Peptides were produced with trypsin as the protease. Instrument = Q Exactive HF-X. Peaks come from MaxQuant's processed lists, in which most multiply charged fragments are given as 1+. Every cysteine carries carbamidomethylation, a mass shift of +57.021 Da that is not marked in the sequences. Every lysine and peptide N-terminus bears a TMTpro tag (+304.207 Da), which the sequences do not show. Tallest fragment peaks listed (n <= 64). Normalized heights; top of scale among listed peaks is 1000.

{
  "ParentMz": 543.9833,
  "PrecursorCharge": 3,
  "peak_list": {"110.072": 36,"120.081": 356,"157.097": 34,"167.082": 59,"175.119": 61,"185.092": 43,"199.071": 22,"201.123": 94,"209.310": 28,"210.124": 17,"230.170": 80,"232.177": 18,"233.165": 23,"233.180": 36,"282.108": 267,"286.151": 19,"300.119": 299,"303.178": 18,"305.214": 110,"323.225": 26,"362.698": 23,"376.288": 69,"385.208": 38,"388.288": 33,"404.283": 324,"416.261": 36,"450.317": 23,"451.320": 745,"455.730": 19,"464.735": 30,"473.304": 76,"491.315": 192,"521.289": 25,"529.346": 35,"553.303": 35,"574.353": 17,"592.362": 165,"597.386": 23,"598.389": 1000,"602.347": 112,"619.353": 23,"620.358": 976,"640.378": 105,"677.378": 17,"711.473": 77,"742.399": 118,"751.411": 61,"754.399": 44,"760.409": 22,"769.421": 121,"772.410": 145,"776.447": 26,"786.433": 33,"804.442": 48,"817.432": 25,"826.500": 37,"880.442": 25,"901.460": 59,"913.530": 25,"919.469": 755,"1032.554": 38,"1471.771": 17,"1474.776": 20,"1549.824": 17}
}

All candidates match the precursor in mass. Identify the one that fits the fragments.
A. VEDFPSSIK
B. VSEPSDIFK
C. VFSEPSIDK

VSEPSDIFK, choice B. Matched b and y ions per candidate: 2 for A, 11 for B and 2 for C.

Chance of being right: 99%
Peak annotations:
imm(F) 120.081
int PS-CO 157.097
int PS-H2O 167.082
int PS 185.092
int PSD-H2O 282.108
int PSD 300.119
tag ion 305.214
a(1) 376.288
b(1) 404.283
y(1) 451.320
b(2)-H2O 473.304
b(2) 491.315
a(3) 592.362
y(2) 598.389
b(3)-H2O 602.347
b(3) 620.358
y(3) 711.473
a(5) 776.447
b(5)-H2O 786.433
b(5) 804.442
y(4) 826.500
b(6)-H2O 901.460
y(5) 913.530
b(6) 919.469
b(7) 1032.554